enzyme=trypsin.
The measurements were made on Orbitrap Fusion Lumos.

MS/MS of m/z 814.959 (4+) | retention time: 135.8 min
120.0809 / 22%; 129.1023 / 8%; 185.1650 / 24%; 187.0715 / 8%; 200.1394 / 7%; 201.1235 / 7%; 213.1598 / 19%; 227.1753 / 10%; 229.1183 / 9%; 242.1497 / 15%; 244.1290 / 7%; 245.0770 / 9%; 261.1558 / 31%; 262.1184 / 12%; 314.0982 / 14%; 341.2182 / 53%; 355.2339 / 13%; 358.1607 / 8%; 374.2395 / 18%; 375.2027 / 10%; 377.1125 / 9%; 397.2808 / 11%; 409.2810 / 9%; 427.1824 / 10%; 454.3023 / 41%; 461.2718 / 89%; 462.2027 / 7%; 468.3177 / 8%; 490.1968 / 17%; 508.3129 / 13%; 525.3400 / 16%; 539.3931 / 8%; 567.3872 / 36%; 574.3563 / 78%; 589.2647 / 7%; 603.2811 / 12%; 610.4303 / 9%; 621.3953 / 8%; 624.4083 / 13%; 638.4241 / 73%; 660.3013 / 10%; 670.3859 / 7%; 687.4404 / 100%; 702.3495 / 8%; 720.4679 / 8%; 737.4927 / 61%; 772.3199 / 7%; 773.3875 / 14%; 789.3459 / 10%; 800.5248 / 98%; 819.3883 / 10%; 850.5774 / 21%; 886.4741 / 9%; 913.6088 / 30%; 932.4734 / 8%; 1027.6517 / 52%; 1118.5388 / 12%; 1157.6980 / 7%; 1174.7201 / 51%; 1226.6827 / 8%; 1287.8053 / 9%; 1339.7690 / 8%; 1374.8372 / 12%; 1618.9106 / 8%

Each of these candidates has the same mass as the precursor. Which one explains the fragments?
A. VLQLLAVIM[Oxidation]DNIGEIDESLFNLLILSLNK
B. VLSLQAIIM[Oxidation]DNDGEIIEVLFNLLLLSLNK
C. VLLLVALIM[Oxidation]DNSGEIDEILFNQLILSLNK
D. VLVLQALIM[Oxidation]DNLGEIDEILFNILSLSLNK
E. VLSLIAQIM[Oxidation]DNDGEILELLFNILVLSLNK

The answer is A.

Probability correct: 99%
Peak labels: 120.08 [F immonium] | 129.10 [y1-18] | 185.17 [a2] | 187.07 [GE internal] | 201.12 [SL internal] | 213.16 [b2] | 227.18 [LL internal] | 229.12 [ID internal] | 242.15 [LQ internal] | 244.13 [y2-17] | 245.08 [DE internal] | 261.16 [y2] | 262.12 [FN internal] | 341.22 [b3] | 355.23 [LQL internal] | 358.16 [EID internal] | 374.24 [y3] | 375.20 [LFN internal] | 377.11 [M[Oxidation]DN internal] | 397.28 [LLAV internal] | 454.30 [b4] | 461.27 [y4] | 468.32 [LQLL internal] | 490.20 [IM[Oxidation]DN internal] | 539.39 [a5] | 567.39 [b5] | 574.36 [y5] | 610.43 [a6] | 621.40 [b6-17] | 638.42 [b6] | 687.44 [y6] | 720.47 [b7-17] | 737.49 [b7] | 800.52 [y7] | 850.58 [b8] | 913.61 [y8] | 1027.65 [y9] | 1157.70 [y10-17] | 1174.72 [y10] | 1226.68 [b11] | 1287.81 [y11] | 1339.77 [b12] | 1374.84 [y12] | 1618.91 [y14]